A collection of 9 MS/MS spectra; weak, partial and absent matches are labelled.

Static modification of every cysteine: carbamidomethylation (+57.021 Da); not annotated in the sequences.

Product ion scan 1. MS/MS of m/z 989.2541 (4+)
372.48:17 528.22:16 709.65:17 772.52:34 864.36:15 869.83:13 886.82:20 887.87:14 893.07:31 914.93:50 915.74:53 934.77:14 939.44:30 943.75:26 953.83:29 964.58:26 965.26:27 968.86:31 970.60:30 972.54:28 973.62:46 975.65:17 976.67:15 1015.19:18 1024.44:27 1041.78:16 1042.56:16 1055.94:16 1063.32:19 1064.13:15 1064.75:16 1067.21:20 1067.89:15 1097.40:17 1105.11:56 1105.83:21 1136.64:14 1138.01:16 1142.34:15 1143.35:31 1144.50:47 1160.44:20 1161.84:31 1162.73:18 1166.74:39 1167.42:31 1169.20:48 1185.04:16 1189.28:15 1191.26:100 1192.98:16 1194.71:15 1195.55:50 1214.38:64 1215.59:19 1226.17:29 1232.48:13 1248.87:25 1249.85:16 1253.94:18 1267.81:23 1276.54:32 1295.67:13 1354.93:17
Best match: not identified
Neutral mass: 3952.987 Da

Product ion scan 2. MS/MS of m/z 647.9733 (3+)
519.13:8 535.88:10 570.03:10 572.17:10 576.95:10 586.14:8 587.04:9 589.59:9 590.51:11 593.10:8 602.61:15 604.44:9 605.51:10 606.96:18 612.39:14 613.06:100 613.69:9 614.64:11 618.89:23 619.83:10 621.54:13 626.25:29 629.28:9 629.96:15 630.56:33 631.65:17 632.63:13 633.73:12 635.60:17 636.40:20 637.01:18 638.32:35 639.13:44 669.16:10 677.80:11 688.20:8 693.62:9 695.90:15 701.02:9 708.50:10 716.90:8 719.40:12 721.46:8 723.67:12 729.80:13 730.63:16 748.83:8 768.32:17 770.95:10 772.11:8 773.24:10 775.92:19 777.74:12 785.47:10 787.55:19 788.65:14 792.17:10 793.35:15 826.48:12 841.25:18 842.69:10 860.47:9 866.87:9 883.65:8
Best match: no peptide assigned
Neutral mass: 1940.898 Da

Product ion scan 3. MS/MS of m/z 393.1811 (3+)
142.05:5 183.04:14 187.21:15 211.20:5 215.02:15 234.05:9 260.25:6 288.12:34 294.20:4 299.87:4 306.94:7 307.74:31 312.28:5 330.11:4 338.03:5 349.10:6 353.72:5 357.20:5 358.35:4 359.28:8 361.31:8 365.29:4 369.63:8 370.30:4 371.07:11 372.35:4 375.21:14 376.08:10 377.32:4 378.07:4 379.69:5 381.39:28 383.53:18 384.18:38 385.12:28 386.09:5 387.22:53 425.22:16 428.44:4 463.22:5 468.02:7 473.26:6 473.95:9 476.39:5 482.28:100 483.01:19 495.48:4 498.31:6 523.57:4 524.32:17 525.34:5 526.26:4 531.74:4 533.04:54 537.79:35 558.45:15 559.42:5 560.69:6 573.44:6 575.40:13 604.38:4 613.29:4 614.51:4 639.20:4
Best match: not identified
Neutral mass: 1176.521 Da

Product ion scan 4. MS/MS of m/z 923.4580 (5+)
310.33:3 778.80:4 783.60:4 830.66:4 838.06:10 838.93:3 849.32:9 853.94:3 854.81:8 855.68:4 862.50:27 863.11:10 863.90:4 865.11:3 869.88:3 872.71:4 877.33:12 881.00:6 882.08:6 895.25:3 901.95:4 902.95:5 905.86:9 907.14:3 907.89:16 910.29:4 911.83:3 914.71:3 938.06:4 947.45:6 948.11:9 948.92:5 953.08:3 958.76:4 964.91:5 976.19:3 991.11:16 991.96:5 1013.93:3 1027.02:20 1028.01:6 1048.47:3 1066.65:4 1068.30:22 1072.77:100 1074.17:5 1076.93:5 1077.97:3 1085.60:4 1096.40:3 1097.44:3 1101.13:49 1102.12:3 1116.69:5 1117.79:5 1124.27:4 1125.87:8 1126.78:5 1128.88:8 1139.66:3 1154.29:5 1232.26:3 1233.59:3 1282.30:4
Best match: no confident match
Neutral mass: 4612.254 Da

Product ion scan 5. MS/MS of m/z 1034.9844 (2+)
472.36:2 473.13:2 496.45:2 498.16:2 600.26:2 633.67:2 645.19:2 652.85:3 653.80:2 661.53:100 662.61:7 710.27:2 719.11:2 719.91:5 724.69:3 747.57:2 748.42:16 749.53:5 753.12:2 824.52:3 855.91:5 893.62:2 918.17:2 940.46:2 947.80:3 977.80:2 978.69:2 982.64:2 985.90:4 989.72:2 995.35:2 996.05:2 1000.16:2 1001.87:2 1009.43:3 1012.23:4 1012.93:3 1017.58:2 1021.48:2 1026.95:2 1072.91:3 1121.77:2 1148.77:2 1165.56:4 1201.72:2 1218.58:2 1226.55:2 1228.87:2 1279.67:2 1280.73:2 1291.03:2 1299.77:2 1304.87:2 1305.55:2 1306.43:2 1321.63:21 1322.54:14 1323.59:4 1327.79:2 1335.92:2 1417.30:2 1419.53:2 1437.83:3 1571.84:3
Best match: unknown
Neutral mass: 2067.954 Da

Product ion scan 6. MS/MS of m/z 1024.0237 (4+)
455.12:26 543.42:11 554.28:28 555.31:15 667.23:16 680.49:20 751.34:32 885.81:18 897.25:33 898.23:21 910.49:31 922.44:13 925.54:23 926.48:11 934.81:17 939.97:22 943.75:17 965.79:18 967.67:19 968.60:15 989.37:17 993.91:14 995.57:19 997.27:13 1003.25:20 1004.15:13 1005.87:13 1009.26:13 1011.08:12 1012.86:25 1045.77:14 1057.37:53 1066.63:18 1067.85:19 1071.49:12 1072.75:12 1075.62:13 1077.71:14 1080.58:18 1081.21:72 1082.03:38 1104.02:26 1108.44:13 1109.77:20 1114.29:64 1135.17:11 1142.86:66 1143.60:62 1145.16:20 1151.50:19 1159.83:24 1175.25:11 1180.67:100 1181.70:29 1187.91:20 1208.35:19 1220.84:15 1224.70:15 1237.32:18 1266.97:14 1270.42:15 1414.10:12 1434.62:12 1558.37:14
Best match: [-17.0265]-QIDDVLSVASVRPAVLQVECHPYLAQNELIAHCHAR at M+1, confident, 98%
Calculated monoisotopic mass: 4091.0469 Da
Intensity explained: 34%
Bonds covered: 15 of 35
Protein: Aldo-keto reductase family 1 member A1 (Akr1a1, Q9JII6)
Neutral mass: 4092.066 Da (M+1 peak)
Order not shown by the fragments: Q1-D4, S7-A9, S10-R12, V15-Q17, V18-E19, C20-H21, P22-Q26, N27-E28, C33-R36
Fragment annotation:
m/z 543.42: y(4)
m/z 680.49: y(5) +H
m/z 751.34: y(6) +A
m/z 1220.84: y(10)
m/z 897.25: y(15)^2+
m/z 1045.77: y(17)^2+ +CH
m/z 1159.83: y(19)^2+ +VE
m/z 910.49: y(23)^3+
m/z 1414.10: y(24)^2+ +P
m/z 1057.37: y(27)^3+ +SVR
m/z 1142.86: y(30)^3+ +SVA
m/z 1180.67: y(31)^3+ +L
m/z 455.12: b(4)
m/z 554.28: b(5) +V
m/z 667.23: b(6) +L
m/z 1434.62: b(14)
m/z 1558.37: b(28)^2+

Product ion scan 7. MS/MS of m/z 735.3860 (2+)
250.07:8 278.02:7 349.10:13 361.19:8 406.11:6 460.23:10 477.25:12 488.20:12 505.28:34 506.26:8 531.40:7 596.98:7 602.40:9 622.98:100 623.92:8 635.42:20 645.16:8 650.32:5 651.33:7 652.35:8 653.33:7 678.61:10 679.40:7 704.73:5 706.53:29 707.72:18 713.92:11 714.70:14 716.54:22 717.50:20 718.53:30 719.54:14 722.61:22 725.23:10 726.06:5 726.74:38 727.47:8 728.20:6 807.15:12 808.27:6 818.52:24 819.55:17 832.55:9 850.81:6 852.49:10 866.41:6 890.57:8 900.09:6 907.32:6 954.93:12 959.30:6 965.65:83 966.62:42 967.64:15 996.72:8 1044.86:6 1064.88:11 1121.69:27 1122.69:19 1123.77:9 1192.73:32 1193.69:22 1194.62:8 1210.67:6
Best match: not identified
Neutral mass: 1468.757 Da

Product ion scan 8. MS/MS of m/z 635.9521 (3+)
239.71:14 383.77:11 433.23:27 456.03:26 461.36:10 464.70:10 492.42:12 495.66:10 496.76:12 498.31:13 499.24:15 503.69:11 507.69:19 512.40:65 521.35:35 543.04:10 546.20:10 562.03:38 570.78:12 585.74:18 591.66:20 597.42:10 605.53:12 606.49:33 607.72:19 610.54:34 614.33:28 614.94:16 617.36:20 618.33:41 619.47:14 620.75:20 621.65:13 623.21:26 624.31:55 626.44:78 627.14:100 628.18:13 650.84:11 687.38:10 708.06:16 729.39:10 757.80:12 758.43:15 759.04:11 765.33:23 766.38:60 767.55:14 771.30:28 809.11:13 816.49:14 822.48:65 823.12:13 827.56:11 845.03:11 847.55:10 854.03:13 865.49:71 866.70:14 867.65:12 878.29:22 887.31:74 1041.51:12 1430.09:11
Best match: FNAHGDANTIVCNTKED, confident, 99%
Calculated monoisotopic mass: 1904.8323 Da
Intensity explained: 42%
Bonds covered: 11 of 16
Protein: Galectin-1 (Lgals1, P16045)
Neutral mass: 1904.834 Da
Order not shown by the fragments: F1-N2, A3-A7
Fragment annotation:
m/z 492.42: y(4)
m/z 606.49: y(5) +N
m/z 766.38: y(6) +C
m/z 383.77: y(6)^2+
m/z 865.49: y(7) +V
m/z 597.42: y(10)^2+ +NTI
m/z 823.12: y(15)^2+
m/z 827.56: b(8)
m/z 464.70: b(9)^2+ +T
m/z 1041.51: b(10) +I
m/z 521.35: b(10)^2+
m/z 570.78: b(11)^2+ +V
m/z 650.84: b(12)^2+ +C
m/z 708.06: b(13)^2+ +N
m/z 758.43: b(14)^2+ +T
m/z 822.48: b(15)^2+ +K
m/z 887.31: b(16)^2+ +E
m/z 847.55: y(7)-18
m/z 512.40: b(10)-18^2+
m/z 562.03: b(11)-18^2+
m/z 614.33: a(6)
m/z 767.55: y(6) 13C

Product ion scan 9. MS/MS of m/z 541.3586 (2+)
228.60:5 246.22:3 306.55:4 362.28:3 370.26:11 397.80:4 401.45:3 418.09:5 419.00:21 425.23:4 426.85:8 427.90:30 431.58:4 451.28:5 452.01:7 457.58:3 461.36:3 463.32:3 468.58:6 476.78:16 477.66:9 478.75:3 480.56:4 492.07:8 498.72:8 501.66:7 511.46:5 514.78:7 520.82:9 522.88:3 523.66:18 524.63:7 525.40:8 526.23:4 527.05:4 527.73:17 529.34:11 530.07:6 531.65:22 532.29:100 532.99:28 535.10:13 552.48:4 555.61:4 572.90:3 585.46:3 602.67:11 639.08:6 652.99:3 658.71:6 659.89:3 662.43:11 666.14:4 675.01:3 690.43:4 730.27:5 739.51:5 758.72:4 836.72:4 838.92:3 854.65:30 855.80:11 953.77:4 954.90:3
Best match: unidentified
Neutral mass: 1080.703 Da

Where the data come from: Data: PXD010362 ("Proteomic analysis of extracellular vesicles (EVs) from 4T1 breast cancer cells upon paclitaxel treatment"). Material from Mus musculus was analysed. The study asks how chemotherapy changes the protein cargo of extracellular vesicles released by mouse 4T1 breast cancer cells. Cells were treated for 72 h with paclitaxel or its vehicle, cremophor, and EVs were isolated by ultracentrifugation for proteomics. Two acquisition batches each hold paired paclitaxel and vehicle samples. Measurements were performed with LTQ Orbitrap Elite as the instrument. Fragment m/z values are accurate only to about 0.5.